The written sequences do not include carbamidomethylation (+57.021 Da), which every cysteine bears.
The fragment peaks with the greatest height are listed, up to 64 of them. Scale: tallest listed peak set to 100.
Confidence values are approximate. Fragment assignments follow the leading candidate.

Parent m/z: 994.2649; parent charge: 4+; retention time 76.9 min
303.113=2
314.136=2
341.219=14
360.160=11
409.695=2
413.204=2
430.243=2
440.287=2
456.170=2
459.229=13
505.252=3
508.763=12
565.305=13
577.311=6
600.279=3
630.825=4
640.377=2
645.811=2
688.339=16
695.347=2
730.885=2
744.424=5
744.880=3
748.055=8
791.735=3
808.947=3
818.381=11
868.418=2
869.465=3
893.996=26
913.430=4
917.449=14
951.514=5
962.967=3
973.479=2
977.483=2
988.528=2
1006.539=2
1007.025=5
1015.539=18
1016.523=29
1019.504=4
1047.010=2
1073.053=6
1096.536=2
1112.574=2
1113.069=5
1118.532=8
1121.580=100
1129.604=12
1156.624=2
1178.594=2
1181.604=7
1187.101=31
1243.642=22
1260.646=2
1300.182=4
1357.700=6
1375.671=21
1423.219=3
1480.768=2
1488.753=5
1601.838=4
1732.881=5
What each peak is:
y4 430.243
y5 577.311
y13^2 744.424
y14^2 808.947
y16^2 893.996
y17^2 951.514
y18^2 1015.539
y19^2 1073.053
y20^2 1121.580
y20^3 748.055
y21^2 1187.101
y21^3 791.735
y22^2 1243.642
y23^2 1300.182
y24^2 1357.700
y25^2 1423.219
b4 505.252
b7 818.381
b7^2 409.695
b8 917.449
b8^2 459.229
b9 1016.523
b9^2 508.763
b10 1129.604
b10^2 565.305
b11 1260.646
b11^2 630.825
b12 1375.671
b12^2 688.339
b13 1488.753
b13^2 744.880
b14 1601.838
b15 1732.881
y8-NH3 973.479
y10-H2O 1156.624
y18-H2O^2 1006.539
y18-NH3^2 1007.025
y20-NH3^2 1113.069
y21-NH3^2 1178.594
b10-NH3 1112.574
a9 988.528
int PTD 314.136
int LMD 360.160
int PTDV 413.204
Top hit: YRANPTDVVLMDILMPDQDGLESILALRQEFPSAR, 99%
Mods: none
Mass error: +5.7 ppm
Share of listed intensity explained: 87%
Cleavages seen: 18 of 34
Protein: Signal transduction response regulator, receiver domain (NITINOP_1102, A0A0S4KRW6)
Location: 41-75
Taxon: Candidatus Nitrospira

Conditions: The biological source of the sample is Candidatus Nitrospira inopinata. Peptides were produced with trypsin as the protease. Instrument and fragmentation method: Q Exactive HF, HCD.